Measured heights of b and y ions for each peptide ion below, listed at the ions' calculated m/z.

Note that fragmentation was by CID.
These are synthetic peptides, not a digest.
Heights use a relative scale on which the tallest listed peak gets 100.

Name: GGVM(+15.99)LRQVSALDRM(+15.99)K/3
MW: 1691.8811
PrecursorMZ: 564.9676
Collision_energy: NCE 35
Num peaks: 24
225.628 43 y3^2+
339.684 14 y5^2+
375.202 29 y6^2+
379.703 29 b7^2+
418.718 57 y7^2+
429.237 29 b8^2+
450.249 71 y3
472.753 57 b9^2+
508.271 29 b10^2+
532.282 29 y9^2+
610.332 43 y10^2+
622.327 29 b12^2+
630.339 14 b6
666.874 29 y11^2+
678.360 71 y5
700.377 29 b13^2+
740.392 86 y12^2+
749.397 57 y6
758.398 57 b7
773.895 43 b14^2+
836.429 100 y7
857.466 29 b8
1015.535 14 b10
1243.646 14 b12

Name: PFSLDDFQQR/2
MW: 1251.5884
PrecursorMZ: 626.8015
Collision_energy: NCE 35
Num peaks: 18
245.128 17 b2
303.178 5 y2
332.160 14 b3
431.236 11 y3
445.245 5 b4
461.225 2 y7^2+
504.741 1 y8^2+
560.271 23 b5
578.305 38 y4
675.298 15 b6
693.331 39 y5
808.358 51 y6
822.367 2 b7
921.442 23 y7
950.425 2 b8
1008.474 100 y8
1078.484 3 b9
1155.543 12 y9

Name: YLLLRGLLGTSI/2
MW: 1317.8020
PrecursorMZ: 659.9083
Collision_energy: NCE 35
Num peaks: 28
219.134 15 y2
277.155 10 b2
320.182 3 y3
358.726 25 b6^2+
377.203 18 y4
390.239 9 b3
408.751 3 y8^2+
415.268 6 b7^2+
465.293 4 y9^2+
471.810 14 b8^2+
490.287 29 y5
500.321 9 b9^2+
503.323 9 b4
521.835 17 y10^2+
550.845 11 b10^2+
578.377 6 y11^2+
594.361 67 b11^2+
603.371 41 y6
716.445 7 b6
816.494 17 y8
829.529 48 b7
929.578 22 y9
942.614 100 b8
999.635 12 b9
1042.662 21 y10
1100.683 34 b10
1155.746 1 y11
1187.715 7 b11

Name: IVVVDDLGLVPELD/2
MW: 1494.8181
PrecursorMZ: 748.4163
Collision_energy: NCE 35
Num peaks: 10
247.129 1 y2
411.297 1 b4
473.224 86 y4
572.293 33 y5
641.350 2 b6
685.377 1 y6
811.456 3 b8
924.540 37 b9
1023.608 100 b10
1249.704 4 b12